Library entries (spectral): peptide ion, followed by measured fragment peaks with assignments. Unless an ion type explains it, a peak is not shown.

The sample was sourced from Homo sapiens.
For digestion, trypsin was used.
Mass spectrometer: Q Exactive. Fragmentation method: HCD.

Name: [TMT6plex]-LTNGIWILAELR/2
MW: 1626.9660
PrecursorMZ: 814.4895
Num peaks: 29
158.092 11 y1-NH3
159.092 28 imm W
175.119 39 y1
216.098 6 internal TN
230.170 100 intact tag
271.176 10 y2-NH3
272.176 5 internal IW-CO
288.203 54 y2
300.170 7 internal IW
314.171 5 internal LAE
315.259 32 a1
343.254 44 b1
444.301 12 b2
558.345 11 b3
601.366 7 y5
615.367 30 b4
700.456 19 a5
714.452 5 y6
728.450 48 b5
886.532 6 a6
900.533 12 y7
914.530 36 b6
1027.614 21 b7
1070.637 8 y9
1071.641 8 y9 13C
1140.700 7 b8
1184.678 12 y10
1211.739 5 b9
1285.724 26 y11
Confidence: firm

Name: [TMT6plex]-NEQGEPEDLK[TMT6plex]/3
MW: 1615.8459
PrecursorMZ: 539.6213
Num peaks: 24
169.061 6 internal GE-H2O
187.071 16 internal GE
199.108 35 internal EP-CO
227.103 26 internal EP
230.170 83 intact tag
342.129 35 internal PED
344.214 36 b1
376.276 100 y1
406.739 7 y5-H2O^2
415.745 15 y5^2
445.261 20 a2
473.256 57 b2
489.360 75 y2
573.318 13 a3
601.314 43 b3
604.387 91 y3
630.343 11 a4
641.308 10 b4-NH3
658.336 68 b4
715.418 19 y4-H2O
733.431 45 y4
759.384 58 a5
787.379 70 b5
830.484 32 y5
Confidence: firm

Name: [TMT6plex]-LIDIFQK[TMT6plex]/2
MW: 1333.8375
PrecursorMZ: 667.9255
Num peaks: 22
120.081 15 imm F
201.123 3 internal ID-CO
229.118 2 internal ID
230.170 100 intact tag
315.260 30 a1
342.201 2 internal IDI
343.254 39 b1
376.276 33 y1
428.345 5 a2
456.339 20 b2
487.310 6 y2-NH3
504.334 19 y2
571.366 76 b3
651.403 27 y3
656.453 2 a4
684.451 21 b4
764.487 24 y4
803.521 6 a5
831.516 13 b5
879.514 17 y5
959.582 6 b6
992.595 17 y6
Confidence: firm